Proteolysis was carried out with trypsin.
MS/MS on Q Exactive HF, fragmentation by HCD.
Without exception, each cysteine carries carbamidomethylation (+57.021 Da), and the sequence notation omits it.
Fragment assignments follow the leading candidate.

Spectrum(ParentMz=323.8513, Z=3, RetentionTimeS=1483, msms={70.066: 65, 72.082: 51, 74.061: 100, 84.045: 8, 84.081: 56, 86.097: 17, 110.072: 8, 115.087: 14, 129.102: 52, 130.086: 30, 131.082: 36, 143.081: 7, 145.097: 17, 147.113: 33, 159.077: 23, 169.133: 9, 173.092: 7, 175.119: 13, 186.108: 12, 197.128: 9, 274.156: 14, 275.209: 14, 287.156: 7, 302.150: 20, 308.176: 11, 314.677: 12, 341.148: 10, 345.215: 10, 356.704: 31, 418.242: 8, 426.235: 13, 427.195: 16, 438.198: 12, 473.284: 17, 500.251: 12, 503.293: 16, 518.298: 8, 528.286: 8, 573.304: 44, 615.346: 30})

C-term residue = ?
K = lysine.

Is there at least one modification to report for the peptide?
None.

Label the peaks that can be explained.
y1 (147.113), y1++ (74.061), y2 (275.209), y5 (518.298), y6 (615.346), y6++ (308.176), y7++ (356.704), b2 (159.077), y1-H2O (129.102), y1-NH3 (130.086), a2 (131.082), int. VP-CO (169.133), int. VP (197.128), int. PGAD (341.148), int. PPGAD (438.198), P immonium (70.066), V immonium (72.082), K-NH3 immonium (84.081)

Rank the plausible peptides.
1. SAVPPGADKK | 99%

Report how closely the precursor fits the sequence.
The m/z calculates to 323.8503, so the error is +3.1 ppm.

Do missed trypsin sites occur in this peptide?
1: after K9.

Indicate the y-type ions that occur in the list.
y1, y2, y5, y6 and y7.

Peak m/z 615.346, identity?
m/z 615.346 is due to y6, that is, the last 6 residues (PGADKK), charge 1+.